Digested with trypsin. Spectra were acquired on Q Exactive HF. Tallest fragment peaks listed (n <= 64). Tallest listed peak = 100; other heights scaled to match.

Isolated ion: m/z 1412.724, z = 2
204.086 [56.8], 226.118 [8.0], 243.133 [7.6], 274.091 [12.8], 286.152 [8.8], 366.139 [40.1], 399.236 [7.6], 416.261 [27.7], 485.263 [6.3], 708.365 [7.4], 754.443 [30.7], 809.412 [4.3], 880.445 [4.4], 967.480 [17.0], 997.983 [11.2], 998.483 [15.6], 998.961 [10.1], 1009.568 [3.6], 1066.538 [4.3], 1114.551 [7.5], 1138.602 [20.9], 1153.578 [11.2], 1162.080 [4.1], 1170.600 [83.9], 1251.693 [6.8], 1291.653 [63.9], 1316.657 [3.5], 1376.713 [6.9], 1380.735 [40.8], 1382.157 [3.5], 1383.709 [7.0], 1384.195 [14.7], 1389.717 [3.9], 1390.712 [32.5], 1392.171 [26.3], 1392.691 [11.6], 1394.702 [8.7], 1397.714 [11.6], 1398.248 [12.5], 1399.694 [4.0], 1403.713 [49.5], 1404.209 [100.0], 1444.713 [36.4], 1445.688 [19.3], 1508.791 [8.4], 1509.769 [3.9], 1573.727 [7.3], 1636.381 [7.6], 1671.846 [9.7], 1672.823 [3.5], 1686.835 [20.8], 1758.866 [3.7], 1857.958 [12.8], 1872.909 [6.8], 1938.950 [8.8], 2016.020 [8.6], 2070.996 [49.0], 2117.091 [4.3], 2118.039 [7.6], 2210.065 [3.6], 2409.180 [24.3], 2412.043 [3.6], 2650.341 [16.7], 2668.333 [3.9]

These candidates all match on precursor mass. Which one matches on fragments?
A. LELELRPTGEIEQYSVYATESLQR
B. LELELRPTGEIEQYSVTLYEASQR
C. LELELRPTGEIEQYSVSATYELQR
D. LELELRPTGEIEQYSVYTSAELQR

Answer: C
For the b and y ions, the match counts are 25 for A, 23 for B, 30 for C and 25 for D.

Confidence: 99%
Peaks accounted for: b2 at 243.133, y2-17 at 286.152, y3-17 at 399.236, y3 at 416.261, b4 at 485.263, y5 at 708.365, b6 at 754.443, y6 at 809.412, y7 at 880.445, y8 at 967.480, b9 at 1009.568, y9 at 1066.538, b10 at 1138.602, y10 at 1153.578, y20-17^2 at 1162.080, y20^2 at 1170.600, b11 at 1251.693, y22^2 at 1291.653, y11 at 1316.657, b12 at 1380.735, precursor-18^2 at 1403.713, precursor-17^2 at 1404.209, y12 at 1444.713, b13 at 1508.791, y13 at 1573.727, b14 at 1671.846, y14 at 1686.835, b15 at 1758.866, b16 at 1857.958, y16 at 1872.909, b18 at 2016.020, y18 at 2070.996, b19 at 2117.091, y19-17 at 2210.065, b21 at 2409.180, b23 at 2650.341